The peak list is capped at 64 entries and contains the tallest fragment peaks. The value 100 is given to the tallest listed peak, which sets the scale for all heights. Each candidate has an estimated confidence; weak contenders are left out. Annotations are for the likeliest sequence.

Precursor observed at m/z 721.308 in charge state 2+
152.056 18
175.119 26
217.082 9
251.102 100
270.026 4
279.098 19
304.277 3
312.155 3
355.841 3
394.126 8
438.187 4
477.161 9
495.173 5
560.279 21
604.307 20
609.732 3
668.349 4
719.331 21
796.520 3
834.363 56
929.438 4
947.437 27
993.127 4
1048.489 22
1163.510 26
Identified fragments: y1+ (175.119); internal DT (217.082); a2+ (251.102); b2+ (279.098); b3+ (394.126); b4-H2O+ (477.161); b4+ (495.173); y5+ (604.307); y6+ (719.331); y7+ (834.363); y8-H2O+ (929.438); y8+ (947.437); y9+ (1048.489); y10+ (1163.510)
ID: DYDTLDDSNIDR (confidence 99%)
PTMs: none
Elemental formula: C58H88N16O27
Calculated mass: 1440.6005 Da
Intensity explained: 83%
Bond coverage: 7 of 11
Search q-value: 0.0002
Species: Caenorhabditis elegans
Residues whose order the peaks leave open: D1-Y2, S8-D11

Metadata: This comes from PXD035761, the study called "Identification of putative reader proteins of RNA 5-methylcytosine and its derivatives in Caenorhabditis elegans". Sample organism: Caenorhabditis elegans. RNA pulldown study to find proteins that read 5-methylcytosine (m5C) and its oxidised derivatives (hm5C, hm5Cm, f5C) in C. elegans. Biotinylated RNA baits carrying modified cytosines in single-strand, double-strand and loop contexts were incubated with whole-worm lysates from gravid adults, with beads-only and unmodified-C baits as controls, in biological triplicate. Conditions of this sample: material: whole worm lysate, RNA bait pulldown; time: gravid adult; medium: NGM plates with E. coli HB101. Proteins were cut into peptides with trypsin. Measurements were performed with Q Exactive as the instrument. Fragment m/z values are singly charged equivalents where a charge could be assigned, and as recorded otherwise.